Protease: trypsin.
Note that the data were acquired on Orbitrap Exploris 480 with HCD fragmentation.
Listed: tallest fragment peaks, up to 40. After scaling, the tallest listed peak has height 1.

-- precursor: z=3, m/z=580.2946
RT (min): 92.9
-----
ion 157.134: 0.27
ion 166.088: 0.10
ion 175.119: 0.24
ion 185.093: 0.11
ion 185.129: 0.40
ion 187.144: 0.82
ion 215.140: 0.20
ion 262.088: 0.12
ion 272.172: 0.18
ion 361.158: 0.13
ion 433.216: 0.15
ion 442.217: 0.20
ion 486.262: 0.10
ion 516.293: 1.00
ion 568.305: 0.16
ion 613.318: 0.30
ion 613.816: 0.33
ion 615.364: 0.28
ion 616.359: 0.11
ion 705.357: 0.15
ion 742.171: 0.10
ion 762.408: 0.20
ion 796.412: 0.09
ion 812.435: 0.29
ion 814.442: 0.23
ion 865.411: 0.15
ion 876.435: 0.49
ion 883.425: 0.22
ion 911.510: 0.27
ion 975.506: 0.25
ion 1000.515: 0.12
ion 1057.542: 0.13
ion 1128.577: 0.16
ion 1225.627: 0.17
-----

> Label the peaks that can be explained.
175.119 = y1 +R | 568.305 = y4 +QQH | 814.442 = y6 +FV | 1000.515 = y7 +W | 1057.542 = y8 +G | 1128.577 = y9 +A | 1225.627 = y10 +P | 613.318 = y10 2+ | 705.357 = y12 2+ +PS | 215.140 = b2 +TL | 187.144 = a2 | 613.816 = y10 2+ isotope

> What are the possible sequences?
TLDPSPAGWFVQQHR
Chance of being right: 0.99
Could also be: none found

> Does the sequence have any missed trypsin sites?
Count: 0.